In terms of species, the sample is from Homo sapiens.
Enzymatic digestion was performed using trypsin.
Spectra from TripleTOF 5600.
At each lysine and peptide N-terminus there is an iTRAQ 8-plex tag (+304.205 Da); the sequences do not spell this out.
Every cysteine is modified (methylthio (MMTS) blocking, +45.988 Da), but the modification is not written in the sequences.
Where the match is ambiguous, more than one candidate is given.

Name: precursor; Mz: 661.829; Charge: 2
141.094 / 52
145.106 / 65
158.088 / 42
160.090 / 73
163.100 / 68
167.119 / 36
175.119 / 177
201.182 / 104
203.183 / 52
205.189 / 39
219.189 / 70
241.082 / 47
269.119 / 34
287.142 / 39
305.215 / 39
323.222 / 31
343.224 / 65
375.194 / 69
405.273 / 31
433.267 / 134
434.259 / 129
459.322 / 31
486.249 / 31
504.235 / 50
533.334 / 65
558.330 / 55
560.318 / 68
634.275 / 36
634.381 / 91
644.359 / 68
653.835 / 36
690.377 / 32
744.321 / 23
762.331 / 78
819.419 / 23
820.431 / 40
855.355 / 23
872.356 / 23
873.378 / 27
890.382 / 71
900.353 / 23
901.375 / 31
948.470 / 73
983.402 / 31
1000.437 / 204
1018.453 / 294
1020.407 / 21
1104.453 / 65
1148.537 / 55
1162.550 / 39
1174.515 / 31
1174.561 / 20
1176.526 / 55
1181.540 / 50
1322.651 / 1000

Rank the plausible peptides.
{"QQEEEAER": 0.99}

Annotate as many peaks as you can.
1322.651: precursor
175.119: y1
433.267: b1
762.331: y6
948.470: b5
890.382: y7
375.194: y3
533.334: a2
1148.537: b7
504.235: y4
305.215: whole tag
690.377: b3
405.273: a1
744.321: y6-H2O
819.419: b4

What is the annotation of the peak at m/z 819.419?
m/z 819.419 is labelled b4, which refers to the first 4 residues (QQEE), charge 1+.